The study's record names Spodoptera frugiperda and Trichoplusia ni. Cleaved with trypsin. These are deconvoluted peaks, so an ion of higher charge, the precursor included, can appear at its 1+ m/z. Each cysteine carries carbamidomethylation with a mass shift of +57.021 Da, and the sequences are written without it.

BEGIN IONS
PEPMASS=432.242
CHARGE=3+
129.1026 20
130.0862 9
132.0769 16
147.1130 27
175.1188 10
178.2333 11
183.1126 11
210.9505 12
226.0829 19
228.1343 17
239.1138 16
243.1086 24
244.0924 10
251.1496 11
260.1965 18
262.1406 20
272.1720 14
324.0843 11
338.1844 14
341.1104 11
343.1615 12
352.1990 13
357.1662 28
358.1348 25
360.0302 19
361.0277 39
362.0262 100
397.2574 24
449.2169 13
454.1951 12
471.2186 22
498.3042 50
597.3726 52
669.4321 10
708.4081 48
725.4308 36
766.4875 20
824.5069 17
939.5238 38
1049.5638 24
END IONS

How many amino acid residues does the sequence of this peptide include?
Its length is 11 residues.

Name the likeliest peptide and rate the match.
INQDVQVTHLK
Confidence in the match: very strong, 99%

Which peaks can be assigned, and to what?
y1 (147.1130), y2 (260.1965), y3 (397.2574), y4 (498.3042), y5 (597.3726), y6 (725.4308), y7 (824.5069), y8 (939.5238), b2 (228.1343), b4 (471.2186), y1-H2O (129.1026), y1-NH3 (130.0862), y6-NH3 (708.4081), b3-H2O (338.1844), b4-NH3 (454.1951), internal TH (239.1138), internal NQ (243.1086), internal QD (244.0924), internal HL (251.1496), internal QDV (343.1615), internal THL (352.1990), internal NQD (358.1348)

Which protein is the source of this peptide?
Uncharacterized protein LOC113505626 isoform X1 (LOC113505626, A0A7E5WTR7, Trichoplusia ni), residues 403 to 413.